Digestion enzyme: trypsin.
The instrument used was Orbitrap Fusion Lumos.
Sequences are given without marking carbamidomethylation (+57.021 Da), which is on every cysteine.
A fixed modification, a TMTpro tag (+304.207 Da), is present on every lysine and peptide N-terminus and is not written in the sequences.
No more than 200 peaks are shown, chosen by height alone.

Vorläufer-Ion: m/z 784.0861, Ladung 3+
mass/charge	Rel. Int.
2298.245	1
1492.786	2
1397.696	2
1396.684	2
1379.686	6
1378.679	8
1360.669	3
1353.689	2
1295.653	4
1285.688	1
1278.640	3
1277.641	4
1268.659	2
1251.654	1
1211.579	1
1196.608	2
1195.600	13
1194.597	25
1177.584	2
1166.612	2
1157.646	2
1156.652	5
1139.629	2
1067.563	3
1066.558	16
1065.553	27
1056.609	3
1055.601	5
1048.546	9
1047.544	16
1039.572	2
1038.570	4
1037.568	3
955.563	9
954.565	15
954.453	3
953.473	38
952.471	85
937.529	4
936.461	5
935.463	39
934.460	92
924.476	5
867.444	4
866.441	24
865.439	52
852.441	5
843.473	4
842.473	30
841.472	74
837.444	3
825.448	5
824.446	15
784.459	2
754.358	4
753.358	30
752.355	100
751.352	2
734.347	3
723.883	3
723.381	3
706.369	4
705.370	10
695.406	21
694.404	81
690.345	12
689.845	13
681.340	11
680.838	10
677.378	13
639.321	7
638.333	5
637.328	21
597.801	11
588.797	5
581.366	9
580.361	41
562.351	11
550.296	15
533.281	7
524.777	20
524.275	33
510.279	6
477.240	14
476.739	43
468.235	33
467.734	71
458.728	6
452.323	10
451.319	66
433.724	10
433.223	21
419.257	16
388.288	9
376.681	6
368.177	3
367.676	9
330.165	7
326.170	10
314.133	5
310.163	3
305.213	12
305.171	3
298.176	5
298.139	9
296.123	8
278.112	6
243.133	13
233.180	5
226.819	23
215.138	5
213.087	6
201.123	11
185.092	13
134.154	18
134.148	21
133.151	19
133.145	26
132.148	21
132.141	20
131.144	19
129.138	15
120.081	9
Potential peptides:
1. NMSDLSLETTLFNEK [0.99]
Calculated mass: 2349.2383 Da | Precursor error: -0.8 ppm | Measured neutral mass: 2349.236 Da
Peaks accounted for: 752.355 b(4); 934.460 b(6)-H2O; 952.471 b(6); 694.404 y(3); 841.472 y(4); 451.319 y(1); 865.439 b(5); 580.361 y(2); 935.463 b(6)-H2O isotope; 953.473 b(6) isotope; 753.358 b(4) isotope; 842.473 y(4) isotope; 1065.553 b(7); 133.145 tag reporter; 1194.597 b(8); 866.441 b(5) isotope; 132.148 tag reporter; 695.406 y(3) isotope; 637.328 b(3); 134.148 tag reporter; 132.141 tag reporter; 133.151 tag reporter; 131.144 tag reporter; 134.154 tag reporter; 1066.558 b(7) isotope; 1047.544 b(7)-H2O; 419.257 b(1); 550.296 b(2); 129.138 tag reporter; 824.446 y(4)-NH3; 243.133 int. LE; 1195.600 b(8) isotope; 677.378 y(3)-NH3; 305.213 tag ion; 201.123 int. LS; 562.351 y(2)-H2O; 452.323 y(1) isotope; 1048.546 b(7)-H2O isotope; 120.081 imm(F); 581.366 y(2) isotope; 1378.679 b(10)-H2O; 330.165 int. SLE; 1379.686 b(10)-H2O isotope; 1055.601 y(6); 924.476 a(6); 215.138 int. TL; 825.448 y(4)-NH3 isotope; 638.333 b(3) isotope; 936.461 b(6)-H2O 2nd isotope; 1156.652 y(7); 754.358 b(4) 2nd isotope; 1038.570 y(6)-NH3; 1277.641 b(9)-H2O; 843.473 y(4) 2nd isotope; 1295.653 b(9); 937.529 y(5)-NH3; 867.444 b(5) 2nd isotope; 1056.609 y(6) isotope; 734.347 b(4)-H2O; 1278.640 b(9)-H2O isotope; 1067.563 b(7) 2nd isotope; 837.444 a(5); 1139.629 y(7)-NH3; 1157.646 y(7) isotope; 1039.572 y(6)-NH3 isotope; 1396.684 b(10); 1196.608 b(8) 2nd isotope; 1397.696 b(10) isotope; 1268.659 y(8)-NH3; 1285.688 y(8)